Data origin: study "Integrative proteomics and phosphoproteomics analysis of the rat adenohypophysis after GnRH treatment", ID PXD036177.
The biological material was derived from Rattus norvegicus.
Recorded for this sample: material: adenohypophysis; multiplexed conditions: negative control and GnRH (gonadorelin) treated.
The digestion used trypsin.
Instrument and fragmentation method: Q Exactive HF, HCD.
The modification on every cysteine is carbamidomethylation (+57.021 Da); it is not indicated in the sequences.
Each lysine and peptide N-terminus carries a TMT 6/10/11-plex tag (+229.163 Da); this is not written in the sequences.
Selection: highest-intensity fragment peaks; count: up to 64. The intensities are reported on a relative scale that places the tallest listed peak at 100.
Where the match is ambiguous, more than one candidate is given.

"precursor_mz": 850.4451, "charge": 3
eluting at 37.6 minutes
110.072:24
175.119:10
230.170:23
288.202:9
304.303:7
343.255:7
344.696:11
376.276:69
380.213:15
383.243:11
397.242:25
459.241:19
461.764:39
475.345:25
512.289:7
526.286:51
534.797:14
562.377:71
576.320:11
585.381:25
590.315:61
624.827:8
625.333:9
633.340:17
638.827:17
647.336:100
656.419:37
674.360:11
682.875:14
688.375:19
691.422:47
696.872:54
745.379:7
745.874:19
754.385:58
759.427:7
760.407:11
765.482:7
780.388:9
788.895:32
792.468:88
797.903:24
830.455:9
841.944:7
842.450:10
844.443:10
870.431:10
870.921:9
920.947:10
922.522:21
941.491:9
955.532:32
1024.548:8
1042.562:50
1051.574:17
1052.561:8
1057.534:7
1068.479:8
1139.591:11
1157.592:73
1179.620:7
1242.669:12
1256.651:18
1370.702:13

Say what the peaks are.
647.34: b9^2, 792.47: y5, 1157.59: y8, 562.38: y3, 376.28: y1, 590.32: b8^2, 754.39: b11^2, 696.87: b10^2, 526.29: b7^2, 1042.56: y7, 691.42: y4, 461.76: b6^2, 656.42: b4, 788.90: b12-18^2, 955.53: y6, 397.24: b5^2, 585.38: b3, 475.35: y2, 797.90: b12^2, 110.07: imm(H), 230.17: intact tag, 922.52: b6, 745.87: b11-17^2, 1256.65: y9, 638.83: b9-17^2, 1370.70: y10, 870.43: b13-18^2, 920.95: b14-18^2, 844.44: prec-18^3, 870.92: b13-17^2, 1024.55: y7-18, 343.26: b1, 745.38: b11-18^2, 1179.62: b8

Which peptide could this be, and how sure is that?
LLEAHEEQNVDSYTESVK 0.99

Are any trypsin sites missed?
Zero missed sites.

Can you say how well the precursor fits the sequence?
The m/z calculates to 850.4427, so the error is +2.8 ppm.